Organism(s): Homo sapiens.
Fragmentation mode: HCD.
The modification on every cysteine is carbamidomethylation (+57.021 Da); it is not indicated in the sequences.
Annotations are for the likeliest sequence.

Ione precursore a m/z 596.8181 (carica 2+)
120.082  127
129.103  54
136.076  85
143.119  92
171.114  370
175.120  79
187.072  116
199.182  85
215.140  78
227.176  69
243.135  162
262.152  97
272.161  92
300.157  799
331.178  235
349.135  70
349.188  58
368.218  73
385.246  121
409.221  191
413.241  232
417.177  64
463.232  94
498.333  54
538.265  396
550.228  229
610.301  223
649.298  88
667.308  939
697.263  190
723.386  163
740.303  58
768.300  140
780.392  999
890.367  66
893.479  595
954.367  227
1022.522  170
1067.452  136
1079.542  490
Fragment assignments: {"y1": 175.120, "y2": 262.152, "y3": 409.221, "y4": 538.265, "y5": 667.308, "y6": 780.392, "y7": 893.479, "y8": 1022.522, "y9": 1079.542, "b2": 171.114, "b3": 300.157, "b4": 413.241, "y5-H2O": 649.298, "a2": 143.119, "a3": 272.161, "a4": 385.246, "int. GE": 187.072, "int. LL-CO": 199.182, "int. EL-CO": 215.140, "int. LL": 227.176, "int. EL": 243.135, "imm(F)": 120.082}
First choice: LGELLEEFSR 99%
Modifications: none; Calculated monoisotopic mass: 1191.6136 Da; Precursor mass error: +6.8 ppm; Matched intensity: 74%; Bond coverage: 9 of 9; Protein: Phosphatidylinositol-3,5-bisphosphate 3-phosphatase MTMR14 (MTMR14, Q8NCE2); Protein's organism: Homo sapiens; Neutral mass: 1191.622 Da; Residues whose order the peaks leave open: none